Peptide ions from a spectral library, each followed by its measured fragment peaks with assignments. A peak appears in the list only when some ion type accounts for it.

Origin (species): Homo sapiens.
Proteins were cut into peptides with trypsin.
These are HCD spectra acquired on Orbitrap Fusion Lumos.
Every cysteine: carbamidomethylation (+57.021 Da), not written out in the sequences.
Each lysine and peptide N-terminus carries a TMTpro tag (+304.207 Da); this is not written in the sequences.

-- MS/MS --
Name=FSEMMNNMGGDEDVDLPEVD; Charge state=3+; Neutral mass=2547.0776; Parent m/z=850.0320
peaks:
[199.107 32.7] (int(PE-CO))
[227.102 100.0] (int(PE))
[229.093 7.3] (int(NN))
[233.113 17.6] (y2+)
[245.076 11.0] (int(DE))
[246.090 6.8] (int(MN))
[305.214 9.4] (cleaved tag)
[326.171 28.9] (int(DLP))
[360.133 7.1] (int(MNN))
[441.198 7.2] (y4-H2O+)
[452.283 17.5] (b1+)
[459.208 57.4] (y4+)
[539.315 9.8] (b2+)
[668.357 53.8] (b3+)
[771.401 6.5] (a4+)
[799.397 85.7] (b4+)
[930.437 45.9] (b5+)
[1016.484 6.4] (a6+)
[1044.480 36.2] (b6+)
[1130.526 6.4] (a7+)
[1141.496 8.3] (b7-NH3+)
[1158.521 39.1] (b7+)
[1289.561 15.5] (b8+)
[1346.581 6.7] (b9+)
Confidence: 99%